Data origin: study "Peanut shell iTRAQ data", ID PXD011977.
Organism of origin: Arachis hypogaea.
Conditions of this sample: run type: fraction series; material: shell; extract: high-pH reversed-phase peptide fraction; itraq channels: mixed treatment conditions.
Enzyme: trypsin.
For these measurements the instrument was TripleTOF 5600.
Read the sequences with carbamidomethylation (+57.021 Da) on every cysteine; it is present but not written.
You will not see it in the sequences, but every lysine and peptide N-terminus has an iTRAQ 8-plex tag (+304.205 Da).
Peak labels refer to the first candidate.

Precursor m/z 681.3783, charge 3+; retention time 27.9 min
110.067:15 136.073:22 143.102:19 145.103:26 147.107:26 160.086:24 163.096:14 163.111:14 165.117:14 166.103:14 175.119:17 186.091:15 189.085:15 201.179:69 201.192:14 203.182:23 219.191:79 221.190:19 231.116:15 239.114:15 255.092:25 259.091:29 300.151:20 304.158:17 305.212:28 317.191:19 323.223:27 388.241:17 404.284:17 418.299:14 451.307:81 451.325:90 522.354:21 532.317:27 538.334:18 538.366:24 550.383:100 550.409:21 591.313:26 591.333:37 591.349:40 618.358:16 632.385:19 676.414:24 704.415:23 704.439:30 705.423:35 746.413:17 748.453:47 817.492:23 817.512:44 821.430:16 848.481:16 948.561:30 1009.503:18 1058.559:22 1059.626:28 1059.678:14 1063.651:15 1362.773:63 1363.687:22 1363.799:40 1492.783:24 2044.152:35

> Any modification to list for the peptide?
None.

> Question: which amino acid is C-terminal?
Lysine (K)

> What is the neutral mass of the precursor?
Evaluating 3 × (m/z − 1.00728) gives 2041.113 Da.

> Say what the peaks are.
305.212	intact tag
451.325	y_1
550.383	y_2
591.333	b_3
704.415	b_4
817.512	b_5
948.561	b_6
1492.783	b_11

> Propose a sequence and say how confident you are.
TANLLMDTDNVVK (confidence 0.99)

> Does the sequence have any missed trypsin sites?
No, none.